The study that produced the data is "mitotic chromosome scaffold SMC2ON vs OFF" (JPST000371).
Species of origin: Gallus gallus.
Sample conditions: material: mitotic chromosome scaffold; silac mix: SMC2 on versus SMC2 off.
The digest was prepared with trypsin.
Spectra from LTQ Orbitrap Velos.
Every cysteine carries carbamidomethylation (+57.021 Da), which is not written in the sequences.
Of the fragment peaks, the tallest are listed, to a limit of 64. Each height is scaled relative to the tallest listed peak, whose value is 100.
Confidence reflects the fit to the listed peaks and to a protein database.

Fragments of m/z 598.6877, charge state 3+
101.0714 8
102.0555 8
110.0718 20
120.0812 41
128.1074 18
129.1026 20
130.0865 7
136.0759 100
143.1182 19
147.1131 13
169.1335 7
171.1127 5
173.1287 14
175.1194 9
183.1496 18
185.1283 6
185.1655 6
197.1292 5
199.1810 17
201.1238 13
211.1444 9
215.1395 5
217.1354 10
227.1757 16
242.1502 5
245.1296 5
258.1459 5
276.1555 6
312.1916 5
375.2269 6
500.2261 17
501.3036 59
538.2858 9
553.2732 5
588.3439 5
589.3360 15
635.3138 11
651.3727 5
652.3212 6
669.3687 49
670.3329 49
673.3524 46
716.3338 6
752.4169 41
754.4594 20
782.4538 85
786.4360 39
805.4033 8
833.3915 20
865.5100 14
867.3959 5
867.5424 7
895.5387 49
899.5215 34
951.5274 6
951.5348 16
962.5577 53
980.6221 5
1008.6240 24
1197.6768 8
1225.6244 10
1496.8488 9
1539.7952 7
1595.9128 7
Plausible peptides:
- IRGDINILLIGDPSVAK (confidence 90%)
Modifications: none
Molecular formula: C80H140N22O24
Calculated monoisotopic mass: 1793.0411 Da
Mass error: +0.1 ppm
Backbone bonds with an ion: 7 of 16
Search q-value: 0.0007
Measured neutral mass: 1793.041 Da
Residues whose order the peaks leave open: I1-N6, G11-D12, P13-A16
Interpreted peaks:
ion	m/z
y1-H2O	129.1026
y1-NH3	130.0865
y1	147.1131
y2-NH3	201.1238
y5-H2O^2	242.1502
int. SVA	258.1459
y5	501.3036
b6	669.3687
y7	673.3524
a7	754.4594
b7	782.4538
y8	786.4360
a8	867.5424
b8	895.5387
y9	899.5215
a9	980.6221
b9	1008.6240